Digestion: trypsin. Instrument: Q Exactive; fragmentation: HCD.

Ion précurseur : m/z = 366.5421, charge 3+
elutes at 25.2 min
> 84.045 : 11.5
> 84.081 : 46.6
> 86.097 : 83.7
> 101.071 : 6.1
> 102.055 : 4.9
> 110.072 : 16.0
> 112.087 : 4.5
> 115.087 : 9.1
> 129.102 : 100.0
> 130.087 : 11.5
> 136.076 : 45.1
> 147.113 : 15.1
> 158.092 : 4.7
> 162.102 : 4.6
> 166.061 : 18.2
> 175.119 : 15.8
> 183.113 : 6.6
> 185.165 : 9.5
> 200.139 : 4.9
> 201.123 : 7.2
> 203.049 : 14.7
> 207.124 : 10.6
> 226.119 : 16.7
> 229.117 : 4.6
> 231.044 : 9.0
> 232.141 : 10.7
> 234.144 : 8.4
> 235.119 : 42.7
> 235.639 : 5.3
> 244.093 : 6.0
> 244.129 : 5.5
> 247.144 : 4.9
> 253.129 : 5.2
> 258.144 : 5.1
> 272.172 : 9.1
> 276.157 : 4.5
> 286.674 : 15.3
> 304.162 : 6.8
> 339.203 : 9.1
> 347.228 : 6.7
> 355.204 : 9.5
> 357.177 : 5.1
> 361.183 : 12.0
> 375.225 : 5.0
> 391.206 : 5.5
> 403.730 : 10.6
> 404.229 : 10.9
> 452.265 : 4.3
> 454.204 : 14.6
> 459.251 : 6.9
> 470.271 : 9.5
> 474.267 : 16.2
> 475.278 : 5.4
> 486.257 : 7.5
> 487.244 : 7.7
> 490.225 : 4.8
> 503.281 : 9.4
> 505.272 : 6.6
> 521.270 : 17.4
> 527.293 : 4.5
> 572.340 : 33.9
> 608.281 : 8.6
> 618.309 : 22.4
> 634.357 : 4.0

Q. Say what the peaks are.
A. 147.113 = y1 +K | 234.144 = y2 +S | 347.228 = y3 +I | 572.340 = y5 +PQ | 286.674 = y5 2+ | 355.204 = y6 2+ +H | 403.730 = y7 2+ +P | 129.102 = y1-H2O | 130.087 = y1-NH3 | 339.203 = int PQI | 84.045 = imm. Q-NH3 | 84.081 = imm. K-NH3 | 86.097 = imm. L/I | 101.071 = imm. Q | 110.072 = imm. H | 136.076 = imm. Y | 404.229 = y7 2+ M+1

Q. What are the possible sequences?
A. YKPHPQISK [0.99]